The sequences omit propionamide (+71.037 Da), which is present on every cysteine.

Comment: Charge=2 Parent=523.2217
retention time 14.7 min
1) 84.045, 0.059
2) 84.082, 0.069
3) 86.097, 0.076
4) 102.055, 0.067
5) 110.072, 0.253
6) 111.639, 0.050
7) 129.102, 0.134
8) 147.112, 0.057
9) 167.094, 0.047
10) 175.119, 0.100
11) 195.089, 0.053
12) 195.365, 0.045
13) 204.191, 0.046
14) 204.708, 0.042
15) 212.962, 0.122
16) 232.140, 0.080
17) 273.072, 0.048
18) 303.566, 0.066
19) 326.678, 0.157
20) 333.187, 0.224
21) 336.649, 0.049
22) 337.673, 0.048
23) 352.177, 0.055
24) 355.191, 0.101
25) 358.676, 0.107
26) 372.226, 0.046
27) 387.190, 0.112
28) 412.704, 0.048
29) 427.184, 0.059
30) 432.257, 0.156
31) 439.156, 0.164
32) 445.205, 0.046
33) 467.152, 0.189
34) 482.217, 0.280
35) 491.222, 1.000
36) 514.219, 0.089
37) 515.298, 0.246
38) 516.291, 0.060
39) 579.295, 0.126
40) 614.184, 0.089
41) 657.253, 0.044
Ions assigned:
84.045 → imm. E-H2O
102.055 → imm. E
110.072 → imm. H
175.119 → y1
232.140 → y2
273.072 → b2
326.678 → y6-CH4SO++
333.187 → y3
355.191 → y7-CH4SO++
358.676 → y6++
387.190 → y7++
432.257 → y4
439.156 → a4
467.152 → b4
491.222 → parent-CH4SO++
514.219 → parent-H2O++
579.295 → y5
614.184 → b5
Rank 1: (+27.99)-EDGHM(+15.99)VTGR
Match confidence: 90%
PTMs: formylation on the N-terminus and oxidation on M5 | Chemical formula: C40H64N14O17S | Error: -0.6 ppm | Matched intensity: 64% | Bonds covered: 7 of 8 | Protein match: Mitochondrial amidoxime reducing component 2 (MTARC2, Q1LZH1) | Protein positions: 98-106 | Protein's organism: Bos taurus | Order taken from the database: E1-D2

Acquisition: Species of origin: Bos taurus. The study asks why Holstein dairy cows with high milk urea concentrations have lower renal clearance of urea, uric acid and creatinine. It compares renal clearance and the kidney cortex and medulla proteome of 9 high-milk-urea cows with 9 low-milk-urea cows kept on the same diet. The digesting enzyme was trypsin. Instrument of acquisition: Q Exactive HF.